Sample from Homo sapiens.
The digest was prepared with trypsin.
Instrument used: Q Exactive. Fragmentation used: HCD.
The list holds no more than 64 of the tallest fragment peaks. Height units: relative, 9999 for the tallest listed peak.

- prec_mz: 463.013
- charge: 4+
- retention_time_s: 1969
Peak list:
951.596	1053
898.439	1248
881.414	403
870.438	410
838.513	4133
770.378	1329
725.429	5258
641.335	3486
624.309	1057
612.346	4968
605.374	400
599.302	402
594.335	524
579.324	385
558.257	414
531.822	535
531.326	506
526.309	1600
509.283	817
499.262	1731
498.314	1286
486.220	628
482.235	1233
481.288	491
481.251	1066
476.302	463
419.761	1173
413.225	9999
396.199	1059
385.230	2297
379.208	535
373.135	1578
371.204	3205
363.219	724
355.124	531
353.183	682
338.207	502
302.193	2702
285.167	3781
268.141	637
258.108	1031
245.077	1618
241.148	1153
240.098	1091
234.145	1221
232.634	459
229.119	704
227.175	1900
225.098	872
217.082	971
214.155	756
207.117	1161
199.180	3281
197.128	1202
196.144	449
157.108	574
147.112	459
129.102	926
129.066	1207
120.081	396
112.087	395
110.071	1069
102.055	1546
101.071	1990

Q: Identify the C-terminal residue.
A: Lysine, symbol K.

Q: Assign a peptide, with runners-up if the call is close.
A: RQQLDEQILLLQHSK
Match confidence: 0.99
Also possible: nothing close

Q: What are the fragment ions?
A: 147.112 = y1+ | 234.145 = y2+ | 371.204 = y3+ | 499.262 = y4+ | 612.346 = y5+ | 725.429 = y6+ | 363.219 = y6++ | 838.513 = y7+ | 419.761 = y7++ | 951.596 = y8+ | 476.302 = y8++ | 285.167 = b2+ | 413.225 = b3+ | 207.117 = b3++ | 526.309 = b4+ | 641.335 = b5+ | 770.378 = b6+ | 898.439 = b7+ | 129.102 = y1-H2O+ | 481.251 = y4-H2O+ | 482.235 = y4-NH3+ | 594.335 = y5-H2O+ | 531.326 = y9-H2O++ | 531.822 = y9-NH3++ | 268.141 = b2-NH3+ | 396.199 = b3-NH3+ | 509.283 = b4-NH3+ | 624.309 = b5-NH3+ | 881.414 = b7-NH3+ | 385.230 = a3+ | 498.314 = a4+ | 870.438 = a7+ | 199.180 = IL-CO internal | 217.082 = DE-CO internal | 225.098 = HS internal | 227.175 = IL internal | 229.119 = LD internal | 240.098 = EQ-H2O internal | 245.077 = DE internal | 258.108 = EQ internal | 355.124 = DEQ-H2O internal | 373.135 = DEQ internal | 379.208 = LQH internal | 486.220 = QLDE internal | 101.071 = imm Q | 102.055 = imm E | 110.071 = imm H | 112.087 = imm R-NH3

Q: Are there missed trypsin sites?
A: 1, after R1.

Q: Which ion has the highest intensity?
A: mz=413.225; ion=b3+; description=the first 3 residues (RQQ), charge 1+

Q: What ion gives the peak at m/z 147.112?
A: The peak at m/z 147.112 is assigned to y1+, which represents the last residue (K), charge 1+.

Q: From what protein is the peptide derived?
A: PALM2-AKAP2 fusion protein (PALM2AKAP2, Q9Y2D5), residues 28 to 42.